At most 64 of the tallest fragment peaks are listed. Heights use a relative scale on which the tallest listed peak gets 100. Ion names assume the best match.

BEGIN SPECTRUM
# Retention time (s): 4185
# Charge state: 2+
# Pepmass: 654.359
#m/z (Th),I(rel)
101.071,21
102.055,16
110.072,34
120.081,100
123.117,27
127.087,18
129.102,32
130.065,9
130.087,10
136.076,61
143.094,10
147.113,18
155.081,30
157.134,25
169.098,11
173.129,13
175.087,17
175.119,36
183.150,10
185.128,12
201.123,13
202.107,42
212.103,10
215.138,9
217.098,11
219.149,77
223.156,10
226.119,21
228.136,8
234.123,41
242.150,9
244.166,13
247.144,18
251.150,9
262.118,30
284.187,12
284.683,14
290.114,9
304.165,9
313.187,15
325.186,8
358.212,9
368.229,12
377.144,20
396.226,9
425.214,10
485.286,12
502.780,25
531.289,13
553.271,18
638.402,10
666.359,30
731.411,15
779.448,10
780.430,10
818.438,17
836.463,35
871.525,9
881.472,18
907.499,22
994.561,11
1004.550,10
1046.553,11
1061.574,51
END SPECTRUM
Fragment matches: y1 175.119, y3 425.214, y4 553.271, y5 666.359, y6 779.448, y7 836.463, y8 907.499, y9 1004.550, y9^2 502.780, y10 1061.574, y10^2 531.289, b2 247.144, b3 304.165, a2 219.149, int GP-CO 127.087, int GP 155.081, int PA 169.098, int GPA 226.119, int LQ 242.150, int VGPA 325.186, imm(Q) 101.071, imm(F) 120.081, imm(Y) 136.076
Assignment: FVGPAGLLQSYR [99%]
Molecular formula: C61H94N16O16
Monoisotopic mass: 1306.7034 Da
Matched intensity: 50%
Likely co-fragmented peptide: AIQLTSYELLR (2+), giving b2 185.128, b3 313.187, y6 780.430, y7 881.472, y8 994.561

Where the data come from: The proteins underwent trypsin digestion. The instrument was Q Exactive HF-X, and the fragmentation method was HCD.